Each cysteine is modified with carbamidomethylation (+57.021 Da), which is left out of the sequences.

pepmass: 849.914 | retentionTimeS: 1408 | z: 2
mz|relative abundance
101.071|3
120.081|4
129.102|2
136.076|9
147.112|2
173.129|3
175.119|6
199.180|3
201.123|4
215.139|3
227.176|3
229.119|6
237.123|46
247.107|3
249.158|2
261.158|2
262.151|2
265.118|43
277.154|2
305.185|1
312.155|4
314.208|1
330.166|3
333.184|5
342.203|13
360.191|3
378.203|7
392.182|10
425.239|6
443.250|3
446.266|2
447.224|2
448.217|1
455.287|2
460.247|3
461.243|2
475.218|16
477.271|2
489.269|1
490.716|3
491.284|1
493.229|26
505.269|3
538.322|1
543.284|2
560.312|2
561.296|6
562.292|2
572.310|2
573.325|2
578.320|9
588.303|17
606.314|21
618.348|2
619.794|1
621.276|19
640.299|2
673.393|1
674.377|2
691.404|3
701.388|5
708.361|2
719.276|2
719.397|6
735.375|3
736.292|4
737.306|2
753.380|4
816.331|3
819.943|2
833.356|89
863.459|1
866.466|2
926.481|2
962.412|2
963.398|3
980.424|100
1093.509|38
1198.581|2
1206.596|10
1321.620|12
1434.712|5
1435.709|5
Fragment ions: 175.119 is y1; 262.151 is y2; 461.243 is y4; 621.276 is y5; 833.356 is y7; 980.424 is y8; 490.716 is y8^2+; 1093.509 is y9; 1206.596 is y10; 1321.620 is y11; 1434.712 is y12; 265.118 is b2; 378.203 is b3; 493.229 is b4; 606.314 is b5; 719.397 is b6; 866.466 is b7; 719.276 is y6-17; 816.331 is y7-17; 962.412 is y8-18; 963.398 is y8-17; 247.107 is b2-18; 360.191 is b3-18; 475.218 is b4-18; 588.303 is b5-18; 701.388 is b6-18; 237.123 is a2; 578.320 is a5; 691.404 is a6; 199.180 is internal LI-28; 201.123 is internal LD-28; 227.176 is internal LI; 229.119 is internal LD; 249.158 is internal YL-28; 261.158 is internal IF; 277.154 is internal YL; 342.203 is internal LDL; 392.182 is internal YLD; 455.287 is internal LDLI; 489.269 is internal DLIF; 505.269 is internal YLDL; 101.071 is imm(Q); 120.081 is imm(F); 136.076 is imm(Y); 1435.709 is y12 iso1
Call: TYLDLIFPDCQASR [99%]
Formula: C75H115N19O24S
Bonds covered: 10 of 13
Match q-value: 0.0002
Species: Mus musculus
Precursor neutral mass: 1697.813 Da

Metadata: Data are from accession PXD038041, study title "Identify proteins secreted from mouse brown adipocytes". The biological material was derived from Mus musculus. Recorded for this sample: strain: immortalized brown preadipocytes; material: conditioned medium of differentiated brown adipocytes; medium: serum-free medium, 24 h; extract: 3-kDa concentrated secreted proteins, in-gel tryptic digest. Proteolytic enzyme: trypsin. Instrument for these spectra: Q Exactive.